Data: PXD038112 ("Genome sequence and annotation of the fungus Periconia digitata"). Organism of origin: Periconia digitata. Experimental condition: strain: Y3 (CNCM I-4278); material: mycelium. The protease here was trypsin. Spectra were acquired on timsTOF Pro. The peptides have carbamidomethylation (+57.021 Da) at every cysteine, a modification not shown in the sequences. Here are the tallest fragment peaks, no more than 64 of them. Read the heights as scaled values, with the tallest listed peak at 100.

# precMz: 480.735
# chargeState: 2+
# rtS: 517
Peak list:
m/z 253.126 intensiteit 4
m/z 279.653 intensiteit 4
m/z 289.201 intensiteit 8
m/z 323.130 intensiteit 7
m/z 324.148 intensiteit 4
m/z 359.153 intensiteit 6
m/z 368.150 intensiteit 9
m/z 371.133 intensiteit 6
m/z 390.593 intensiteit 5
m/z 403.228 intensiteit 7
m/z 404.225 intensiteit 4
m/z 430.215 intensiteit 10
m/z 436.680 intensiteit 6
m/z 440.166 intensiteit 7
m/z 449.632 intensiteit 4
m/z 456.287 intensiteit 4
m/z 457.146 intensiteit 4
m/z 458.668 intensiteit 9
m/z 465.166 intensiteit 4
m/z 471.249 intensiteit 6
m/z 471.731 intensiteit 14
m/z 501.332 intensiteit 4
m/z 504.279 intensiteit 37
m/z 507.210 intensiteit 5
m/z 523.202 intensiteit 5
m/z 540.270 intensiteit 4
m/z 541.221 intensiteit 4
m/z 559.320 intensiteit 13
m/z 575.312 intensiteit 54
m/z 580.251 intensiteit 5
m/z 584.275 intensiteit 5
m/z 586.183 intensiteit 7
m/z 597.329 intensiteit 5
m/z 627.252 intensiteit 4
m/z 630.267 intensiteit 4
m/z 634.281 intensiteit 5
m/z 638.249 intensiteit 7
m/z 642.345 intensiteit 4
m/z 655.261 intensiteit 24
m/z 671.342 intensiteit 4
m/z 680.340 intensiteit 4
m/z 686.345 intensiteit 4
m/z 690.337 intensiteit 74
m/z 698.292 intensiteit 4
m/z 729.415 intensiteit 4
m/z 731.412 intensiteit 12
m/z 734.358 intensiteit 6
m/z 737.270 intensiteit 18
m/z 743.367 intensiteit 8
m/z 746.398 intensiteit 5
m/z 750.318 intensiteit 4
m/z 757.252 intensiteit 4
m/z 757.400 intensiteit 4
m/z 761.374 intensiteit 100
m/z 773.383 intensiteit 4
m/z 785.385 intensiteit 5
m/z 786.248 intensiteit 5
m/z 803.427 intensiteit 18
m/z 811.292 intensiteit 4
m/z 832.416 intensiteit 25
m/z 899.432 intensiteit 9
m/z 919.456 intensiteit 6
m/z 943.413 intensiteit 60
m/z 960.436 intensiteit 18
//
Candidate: QAADATDIR 0.99
Monoisotopic mass: 959.4672 Da; Intensity explained: 50%; Cleavages seen: 6 of 8; From protein: Uncharacterized protein (PDIGIT_LOCUS217, A0A9W4XNX6); Precursor neutral mass: 959.455 Da; Residues whose order the peaks leave open: D7-R9
Assignments: b3-H2O at 253.126; int ADAT at 359.153; b4-H2O at 368.150; y3 at 403.228; prec-H2O 2+ at 471.731; y4 at 504.279; b6-NH3 at 541.221; y5 at 575.312; b7-H2O at 655.261; y6 at 690.337; y7-H2O at 743.367; y7 at 761.374; y8 at 832.416